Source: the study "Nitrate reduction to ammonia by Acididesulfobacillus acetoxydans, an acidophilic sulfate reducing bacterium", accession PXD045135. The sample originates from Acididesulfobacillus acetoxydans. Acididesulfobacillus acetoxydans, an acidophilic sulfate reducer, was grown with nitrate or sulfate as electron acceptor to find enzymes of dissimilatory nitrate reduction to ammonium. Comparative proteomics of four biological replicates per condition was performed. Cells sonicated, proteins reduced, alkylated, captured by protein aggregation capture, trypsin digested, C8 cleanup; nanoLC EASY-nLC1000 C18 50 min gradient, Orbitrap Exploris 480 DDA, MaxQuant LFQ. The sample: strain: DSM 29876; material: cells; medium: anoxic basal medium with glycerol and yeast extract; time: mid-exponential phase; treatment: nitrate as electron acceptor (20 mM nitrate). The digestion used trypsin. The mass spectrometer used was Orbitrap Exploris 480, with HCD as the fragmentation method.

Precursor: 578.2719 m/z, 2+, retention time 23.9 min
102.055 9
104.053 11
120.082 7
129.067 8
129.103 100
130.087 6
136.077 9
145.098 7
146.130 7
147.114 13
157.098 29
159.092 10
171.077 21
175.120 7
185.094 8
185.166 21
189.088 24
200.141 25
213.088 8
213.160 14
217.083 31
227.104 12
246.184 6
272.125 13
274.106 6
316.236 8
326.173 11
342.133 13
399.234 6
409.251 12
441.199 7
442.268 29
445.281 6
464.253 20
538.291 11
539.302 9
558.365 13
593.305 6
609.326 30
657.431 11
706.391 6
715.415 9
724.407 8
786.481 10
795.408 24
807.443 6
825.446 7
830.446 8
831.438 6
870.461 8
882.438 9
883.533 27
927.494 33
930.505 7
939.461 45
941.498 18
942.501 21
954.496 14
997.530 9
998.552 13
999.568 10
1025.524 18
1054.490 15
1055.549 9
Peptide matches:
#1 TDGSWAEYVK, 0.99
Modifications: none; Formula: C52H74N12O18; Monoisotopic mass: 1154.5244 Da; Precursor error: +4.2 ppm; Bond coverage: 9 of 9; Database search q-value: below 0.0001; Protein: Alcohol dehydrogenase GroES-like domain protein (DEACI_1568, A0A8S0Y2J9); Location: 112-121; Protein's organism: Acididesulfobacillus acetoxydans; Neutral mass: 1154.529 Da; Order taken from the database: none
Annotated peaks: 147.114 (y1) | 246.184 (y2) | 409.251 (y3) | 538.291 (y4) | 609.326 (y5) | 795.408 (y6) | 882.438 (y7) | 939.461 (y8) | 1054.490 (y9) | 217.083 (b2) | 274.106 (b3) | 129.103 (y1-18) | 130.087 (y1-17) | 189.088 (a2) | 102.055 (Imm-E) | 136.077 (Imm-Y) | 159.092 (Imm-W)